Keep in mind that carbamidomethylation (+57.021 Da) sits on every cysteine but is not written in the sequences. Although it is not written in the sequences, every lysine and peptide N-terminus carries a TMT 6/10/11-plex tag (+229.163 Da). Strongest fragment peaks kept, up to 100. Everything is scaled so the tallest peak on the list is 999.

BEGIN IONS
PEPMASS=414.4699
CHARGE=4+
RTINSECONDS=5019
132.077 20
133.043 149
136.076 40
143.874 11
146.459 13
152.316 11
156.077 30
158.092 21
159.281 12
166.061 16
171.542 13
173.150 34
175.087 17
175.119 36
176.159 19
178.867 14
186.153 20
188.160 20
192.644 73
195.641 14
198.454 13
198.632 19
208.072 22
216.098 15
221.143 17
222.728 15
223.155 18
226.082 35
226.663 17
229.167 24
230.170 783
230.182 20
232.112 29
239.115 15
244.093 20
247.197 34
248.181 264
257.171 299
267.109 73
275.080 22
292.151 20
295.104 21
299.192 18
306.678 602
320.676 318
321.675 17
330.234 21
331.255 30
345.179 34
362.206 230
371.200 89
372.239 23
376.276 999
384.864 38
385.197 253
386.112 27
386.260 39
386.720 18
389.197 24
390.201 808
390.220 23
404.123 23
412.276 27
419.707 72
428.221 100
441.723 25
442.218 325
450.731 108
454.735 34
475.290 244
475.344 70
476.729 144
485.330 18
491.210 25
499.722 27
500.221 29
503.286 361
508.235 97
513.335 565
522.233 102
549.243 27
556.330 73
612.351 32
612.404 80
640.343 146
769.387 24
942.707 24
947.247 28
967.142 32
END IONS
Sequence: CLHENCVHK (0.99)
Elemental formula: C64[13C]8H117N19[15N]2O19S2
Theoretical neutral mass: 1653.8485 Da
Backbone bonds with an ion: 8 of 8
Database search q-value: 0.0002
Protein: 2'-5'-oligoadenylate synthase 3 (OAS3, Q9Y6K5)
Residues: 444-452
Order not shown by the fragments: none
Interpreted peaks: 376.28 y1 | 513.34 y2 | 257.17 y2++ | 612.40 y3 | 386.72 y4++ | 384.86 y7+++ | 390.20 b1 | 503.29 b2 | 640.34 b3 | 320.68 b3++ | 769.39 b4 | 385.20 b4++ | 442.22 b5++ | 522.23 b6++ | 362.21 a1 | 475.29 a2 | 612.35 a3 | 216.10 int(EN-CO) | 226.08 int(EN-H2O) | 239.12 int(HE-CO) | 244.09 int(EN) | 267.11 int(HE) | 275.08 int(NC) | 386.11 int(ENC-H2O) | 404.12 int(ENC) | 133.04 imm(C(cam)) | 230.17 intact tag

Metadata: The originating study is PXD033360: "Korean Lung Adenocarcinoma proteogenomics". The biological source of the sample is Homo sapiens. enzyme=trypsin. Fragment spectra were generated by HCD and measured on Q Exactive.